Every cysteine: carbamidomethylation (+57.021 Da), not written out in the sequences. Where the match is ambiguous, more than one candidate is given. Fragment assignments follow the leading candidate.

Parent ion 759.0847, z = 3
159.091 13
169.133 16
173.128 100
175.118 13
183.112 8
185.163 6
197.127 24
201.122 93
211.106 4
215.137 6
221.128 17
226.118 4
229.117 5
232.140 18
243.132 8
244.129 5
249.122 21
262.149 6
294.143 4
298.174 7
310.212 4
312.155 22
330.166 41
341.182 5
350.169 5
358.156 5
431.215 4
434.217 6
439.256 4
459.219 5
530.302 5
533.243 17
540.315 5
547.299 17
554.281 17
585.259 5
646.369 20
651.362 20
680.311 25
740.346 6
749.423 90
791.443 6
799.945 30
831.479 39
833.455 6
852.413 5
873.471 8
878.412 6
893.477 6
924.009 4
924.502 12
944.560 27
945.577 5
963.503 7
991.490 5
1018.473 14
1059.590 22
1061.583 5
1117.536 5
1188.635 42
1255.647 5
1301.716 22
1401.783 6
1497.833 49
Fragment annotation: 173.128 = a2, 201.122 = b2, 749.423 = y13++, 1497.833 = y13, 1188.635 = y10, 330.166 = b3, 831.479 = y7, 799.945 = y14++, 944.560 = y8, 197.127 = int PV, 1301.716 = y11, 312.155 = b3-H2O, 1059.590 = y9, 249.122 = int TF, 646.369 = y5, 651.362 = y11++, 554.281 = int PVIED, 221.128 = int TF-CO, 547.299 = y4, 169.133 = int PV-CO, 175.118 = y1, 243.132 = int LE, 183.112 = b2-H2O, 873.471 = y15++, 298.174 = int TPV, 791.443 = y14-NH3++, 434.217 = y3, 215.137 = int LE-CO, 229.117 = int EV, 350.169 = int TFT, 358.156 = int IED, 530.302 = y9++, 924.009 = y16++, 439.256 = int PVIE, 310.212 = int PVI, 211.106 = int EV-H2O
Proposed peptides:
#1 SLEVTFTPVIEDIGKVLVCR | almost certain
Molecular formula: C102H171N25O31S | Monoisotopic mass: 2274.2294 Da | Intensity explained: 79% | Neutral mass: 2274.232 Da | Residues the ladder does not order: S1-L2, P8-V9, G14-K15, V18-C19

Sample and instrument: Sample source (organism): Homo sapiens. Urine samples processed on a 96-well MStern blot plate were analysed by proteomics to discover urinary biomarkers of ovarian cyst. The peptides result from digestion with trypsin. The fragments were produced by HCD.